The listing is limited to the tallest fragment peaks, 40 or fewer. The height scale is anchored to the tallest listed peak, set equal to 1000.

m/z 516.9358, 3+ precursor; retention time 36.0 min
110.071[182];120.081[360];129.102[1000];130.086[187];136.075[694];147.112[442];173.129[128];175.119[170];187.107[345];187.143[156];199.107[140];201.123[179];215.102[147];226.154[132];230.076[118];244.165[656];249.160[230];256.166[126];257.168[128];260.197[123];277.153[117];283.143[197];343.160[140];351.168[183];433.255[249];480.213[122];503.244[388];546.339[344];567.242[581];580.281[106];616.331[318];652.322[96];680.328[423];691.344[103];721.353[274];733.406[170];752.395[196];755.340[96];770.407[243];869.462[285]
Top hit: NDLKPTTVLSEGM(ox)K (confident, 99%)
Chemical formula: C65H113N17O24S
Error: -0.6 ppm
Bond coverage: 8 of 13
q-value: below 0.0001
From protein: NAD(P)-binding domain-containing protein (100113525, A0A7M7G0W5)
Residues: 77-90
Organism: Nasonia vitripennis
Measured neutral mass: 1547.786 Da
Residues the ladder does not order: N1-D2, K4-T7, G12-M13
Matched peaks: {"y1-H2O": 129.102, "y1-NH3": 130.086, "y1": 147.112, "b2": 230.076, "b3": 343.160, "y3": 351.168, "y4": 480.213, "y5-CH4SO": 503.244, "y5": 567.242, "y6-CH4SO": 616.331, "b6-NH3": 652.322, "y6": 680.328, "b7-H2O": 752.395, "b7": 770.407, "b8": 869.462}

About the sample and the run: Origin (species): Nasonia vitripennis. Digestion: trypsin. MS instrument: Q Exactive HF.